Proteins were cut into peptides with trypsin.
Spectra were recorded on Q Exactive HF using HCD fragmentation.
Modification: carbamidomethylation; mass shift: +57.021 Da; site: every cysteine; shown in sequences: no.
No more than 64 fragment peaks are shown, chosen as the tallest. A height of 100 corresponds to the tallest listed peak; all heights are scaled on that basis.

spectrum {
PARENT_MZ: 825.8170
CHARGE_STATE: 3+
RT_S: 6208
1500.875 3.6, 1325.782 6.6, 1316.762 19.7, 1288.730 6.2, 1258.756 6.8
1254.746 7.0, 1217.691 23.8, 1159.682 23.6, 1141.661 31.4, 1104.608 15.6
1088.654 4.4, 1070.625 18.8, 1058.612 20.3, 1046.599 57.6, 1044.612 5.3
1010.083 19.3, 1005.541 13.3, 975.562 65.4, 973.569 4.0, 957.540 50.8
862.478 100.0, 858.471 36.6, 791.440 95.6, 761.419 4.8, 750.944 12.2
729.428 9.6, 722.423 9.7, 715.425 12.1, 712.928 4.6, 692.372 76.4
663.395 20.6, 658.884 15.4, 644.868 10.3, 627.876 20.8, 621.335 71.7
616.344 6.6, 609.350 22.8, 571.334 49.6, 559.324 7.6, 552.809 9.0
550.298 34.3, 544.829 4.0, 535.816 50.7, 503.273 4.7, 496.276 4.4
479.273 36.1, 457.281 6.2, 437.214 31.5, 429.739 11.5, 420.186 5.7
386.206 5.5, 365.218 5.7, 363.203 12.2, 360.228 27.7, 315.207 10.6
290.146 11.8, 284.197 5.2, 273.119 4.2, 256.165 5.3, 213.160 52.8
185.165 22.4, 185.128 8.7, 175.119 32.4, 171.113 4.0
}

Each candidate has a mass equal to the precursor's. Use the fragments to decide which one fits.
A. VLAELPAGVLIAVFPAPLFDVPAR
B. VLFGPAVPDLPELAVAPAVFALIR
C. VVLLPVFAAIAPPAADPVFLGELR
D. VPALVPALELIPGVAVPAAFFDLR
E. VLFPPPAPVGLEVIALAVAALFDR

Candidate E, VLFPPPAPVGLEVIALAVAALFDR.

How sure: near certain, 99%
Ion assignments: 171.113 (internal GL), 175.119 (y1), 185.128 (internal IA), 185.165 (a2), 213.160 (b2), 256.165 (internal ALA), 273.119 (y2-NH3), 284.197 (internal VIA), 290.146 (y2), 360.228 (b3), 363.203 (internal PPPA), 365.218 (internal PAPV), 420.186 (y3-NH3), 437.214 (y3), 457.281 (b4), 496.276 (internal PVGLE), 550.298 (y4), 559.324 (internal PPPAPV), 571.334 (y11-H2O^2+), 621.335 (y5), 692.372 (y6), 722.423 (b7), 750.944 (y14^2+), 791.440 (y7), 862.478 (y8), 975.562 (b10), 1010.083 (y20^2+), 1046.599 (y10), 1058.612 (y21^2+), 1088.654 (b11), 1159.682 (y11), 1217.691 (b12), 1258.756 (y12), 1316.762 (b13), 1500.875 (b15)